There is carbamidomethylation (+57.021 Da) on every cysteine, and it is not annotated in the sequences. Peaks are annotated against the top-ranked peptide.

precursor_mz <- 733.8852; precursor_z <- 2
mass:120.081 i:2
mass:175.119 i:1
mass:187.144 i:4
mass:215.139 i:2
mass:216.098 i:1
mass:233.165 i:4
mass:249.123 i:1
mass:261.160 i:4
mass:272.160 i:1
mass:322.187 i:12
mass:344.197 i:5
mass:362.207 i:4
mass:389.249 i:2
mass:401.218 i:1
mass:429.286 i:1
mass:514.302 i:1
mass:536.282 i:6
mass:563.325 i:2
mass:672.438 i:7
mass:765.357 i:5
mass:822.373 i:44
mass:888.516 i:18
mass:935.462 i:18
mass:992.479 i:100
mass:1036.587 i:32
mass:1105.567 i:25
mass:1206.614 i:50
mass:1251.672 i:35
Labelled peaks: 120.08 immonium F, 175.12 y1, 187.14 int(TI-CO), 215.14 int(TI), 233.17 a2, 249.12 int(FT), 261.16 b2, 272.16 int(TIG), 322.19 y2, 344.20 b3-H2O, 362.21 b3, 514.30 b5-H2O, 536.28 y4, 765.36 y6, 822.37 y7, 935.46 y8, 992.48 y9, 1105.57 y10, 1206.61 y11
Sequence: IFTIGIGNDVDFR
Posterior probability: 0.99
Mods: none | Elemental formula: C67H103N17O20 | Monoisotopic mass: 1465.7565 Da | Mass error: -0.5 ppm | Bonds covered: 9 of 12 | Protein: Inter-alpha-trypsin inhibitor heavy chain H5 (ITIH5, Q86UX2) | Residues: 433-445 | Species: Homo sapiens

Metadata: Origin (species): Homo sapiens. Experimental condition: clinical group: ovarian cancer metastasis; extract: ECM enrichment, urea solubilization, trypsin digest. Digestion enzyme: trypsin. The spectra were recorded on Q Exactive.